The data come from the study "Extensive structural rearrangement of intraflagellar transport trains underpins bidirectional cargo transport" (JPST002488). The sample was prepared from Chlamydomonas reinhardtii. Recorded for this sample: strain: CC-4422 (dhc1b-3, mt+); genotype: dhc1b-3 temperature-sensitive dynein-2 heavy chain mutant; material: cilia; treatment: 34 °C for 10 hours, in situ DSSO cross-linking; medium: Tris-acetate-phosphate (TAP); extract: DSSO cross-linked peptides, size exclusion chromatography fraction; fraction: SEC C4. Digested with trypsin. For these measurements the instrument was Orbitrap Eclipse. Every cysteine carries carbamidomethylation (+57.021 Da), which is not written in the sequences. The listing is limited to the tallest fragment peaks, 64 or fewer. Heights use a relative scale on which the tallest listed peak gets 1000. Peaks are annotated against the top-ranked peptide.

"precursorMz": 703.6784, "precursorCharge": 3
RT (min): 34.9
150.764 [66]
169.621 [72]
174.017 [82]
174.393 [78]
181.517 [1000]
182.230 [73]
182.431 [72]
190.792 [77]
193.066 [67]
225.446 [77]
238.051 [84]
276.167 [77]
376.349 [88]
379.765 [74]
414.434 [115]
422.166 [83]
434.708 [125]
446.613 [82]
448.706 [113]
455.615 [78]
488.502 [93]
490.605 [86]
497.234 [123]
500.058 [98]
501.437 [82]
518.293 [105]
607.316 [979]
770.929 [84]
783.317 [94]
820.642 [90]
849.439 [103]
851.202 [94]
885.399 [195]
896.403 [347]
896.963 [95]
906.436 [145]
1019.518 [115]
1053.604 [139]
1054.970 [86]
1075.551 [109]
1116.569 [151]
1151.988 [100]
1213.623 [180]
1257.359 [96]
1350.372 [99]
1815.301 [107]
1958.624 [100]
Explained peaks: 276.167: y2 | 518.293: y4 | 906.436: y7 | 1019.518: y8 | 1116.569: y9 | 1213.623: y10 | 607.316: y10^2 | 783.317: b7 | 896.403: b8 | 448.706: b8^2 | 497.234: b9^2
Rank 1: GKCEGHNIPPLECVIETR
Match probability: 90%
Next best: n/a
PTMs: only the fixed ones
Error: -0.4 ppm
Bonds covered: 7 of 17
Species: Chlamydomonas reinhardtii